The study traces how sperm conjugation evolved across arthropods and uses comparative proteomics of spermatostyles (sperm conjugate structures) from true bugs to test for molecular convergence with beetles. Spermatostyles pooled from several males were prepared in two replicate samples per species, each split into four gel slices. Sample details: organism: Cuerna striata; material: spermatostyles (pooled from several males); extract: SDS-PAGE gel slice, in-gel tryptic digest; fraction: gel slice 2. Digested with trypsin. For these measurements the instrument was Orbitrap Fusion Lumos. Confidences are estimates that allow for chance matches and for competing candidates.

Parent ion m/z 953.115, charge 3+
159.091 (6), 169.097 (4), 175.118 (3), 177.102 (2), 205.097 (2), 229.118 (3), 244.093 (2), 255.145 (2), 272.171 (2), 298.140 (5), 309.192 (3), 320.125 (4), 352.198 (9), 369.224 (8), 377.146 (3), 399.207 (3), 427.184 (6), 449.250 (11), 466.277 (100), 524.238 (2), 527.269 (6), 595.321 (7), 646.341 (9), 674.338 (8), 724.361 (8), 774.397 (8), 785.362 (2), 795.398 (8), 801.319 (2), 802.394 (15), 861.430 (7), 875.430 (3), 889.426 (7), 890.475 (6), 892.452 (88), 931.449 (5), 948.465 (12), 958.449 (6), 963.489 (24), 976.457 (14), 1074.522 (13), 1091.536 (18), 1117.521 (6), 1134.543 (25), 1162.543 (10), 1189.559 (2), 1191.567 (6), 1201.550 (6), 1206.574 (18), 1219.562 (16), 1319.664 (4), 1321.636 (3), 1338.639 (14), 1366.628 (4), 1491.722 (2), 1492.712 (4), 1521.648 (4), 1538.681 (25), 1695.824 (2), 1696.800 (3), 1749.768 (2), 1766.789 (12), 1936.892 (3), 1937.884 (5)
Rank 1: RNQQFQSSWGFGDLDQAPAEEPPPR [0.99]
PTMs: none
Share of listed intensity explained: 93%
Peak identities:
159.091 6 immonium W
169.097 4 AP internal
175.118 3 y1
177.102 2 GF-CO internal
205.097 2 GF internal
229.118 3 DL internal
244.093 2 DQ internal
255.145 2 y2-NH3
272.171 2 y2
298.140 5 PAE internal
309.192 3 n/a
320.125 4 FGD internal
352.198 9 y3-NH3
369.224 8 y3
377.146 3 GFGD internal
399.207 3 b3
427.184 6 PAEE internal
449.250 11 y4-NH3
466.277 100 y4
524.238 2 PAEEP internal
527.269 6 b4
595.321 7 y5
646.341 9 a5
674.338 8 b5
724.361 8 y6
774.397 8 a6
785.362 2 b6-NH3
795.398 8 y7
801.319 2 n/a
802.394 15 b6
861.430 7 a7
875.430 3 y8-NH3
889.426 7 b7
890.475 6 n/a
892.452 88 y8
931.449 5 n/a
948.465 12 a8
958.449 6 b8-H2O
963.489 24 y9
976.457 14 b8
1074.522 13 y10-NH3
1091.536 18 y10
1117.521 6 n/a
1134.543 25 a9
1162.543 10 b9
1189.559 2 y11-NH3
1191.567 6 a10
1201.550 6 b10-H2O
1206.574 18 y11
1219.562 16 b10
1319.664 4 y12
1321.636 3 n/a
1338.639 14 a11
1366.628 4 b11
1491.722 2 y14
1492.712 4 n/a
1521.648 4 b13-NH3
1538.681 25 b13
1695.824 2 n/a
1696.800 3 n/a
1749.768 2 b15-NH3
1766.789 12 b15
1936.892 3 n/a
1937.884 5 n/a